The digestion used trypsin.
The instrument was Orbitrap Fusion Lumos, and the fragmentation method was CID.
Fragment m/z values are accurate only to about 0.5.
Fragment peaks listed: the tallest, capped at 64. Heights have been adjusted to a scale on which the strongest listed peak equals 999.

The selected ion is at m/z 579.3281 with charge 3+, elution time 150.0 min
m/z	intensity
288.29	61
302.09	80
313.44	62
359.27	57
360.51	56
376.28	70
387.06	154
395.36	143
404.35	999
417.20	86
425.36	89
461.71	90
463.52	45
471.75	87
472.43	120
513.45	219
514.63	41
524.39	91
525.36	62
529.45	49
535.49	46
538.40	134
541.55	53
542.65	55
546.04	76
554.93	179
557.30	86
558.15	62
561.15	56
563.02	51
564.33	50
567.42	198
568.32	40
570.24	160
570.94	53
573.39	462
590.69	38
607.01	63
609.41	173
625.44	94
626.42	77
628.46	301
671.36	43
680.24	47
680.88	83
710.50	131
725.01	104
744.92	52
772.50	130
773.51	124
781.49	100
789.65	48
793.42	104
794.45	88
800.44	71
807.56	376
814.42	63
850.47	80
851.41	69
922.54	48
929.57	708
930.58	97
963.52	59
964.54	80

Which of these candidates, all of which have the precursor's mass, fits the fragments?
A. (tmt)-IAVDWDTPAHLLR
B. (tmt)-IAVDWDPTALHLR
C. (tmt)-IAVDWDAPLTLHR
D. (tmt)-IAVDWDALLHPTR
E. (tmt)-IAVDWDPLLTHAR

Selected: B, (tmt)-IAVDWDPTALHLR. Matches (b and y ions) = 14 for A, 16 for B, 11 for C, 10 for D and 11 for E.

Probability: 99%
Explained peaks: y(2) = 288.29 | y(7)-18^2+ = 395.36 | y(7)^2+ = 404.35 | y(3) = 425.36 | y(8)^2+ = 461.71 | b(3) = 513.45 | b(3) iso1 = 514.63 | y(4) = 538.40 | y(9)^2+ = 554.93 | b(8)^2+ = 564.33 | precursor-18^3+ = 573.39 | y(5) = 609.41 | b(4) = 628.46 | y(6) = 710.50 | b(11)^2+ = 725.01 | b(12)-18^2+ = 772.50 | b(12)^2+ = 781.49 | y(7) = 807.56 | y(8) = 922.54 | b(6) = 929.57 | b(6) iso1 = 930.58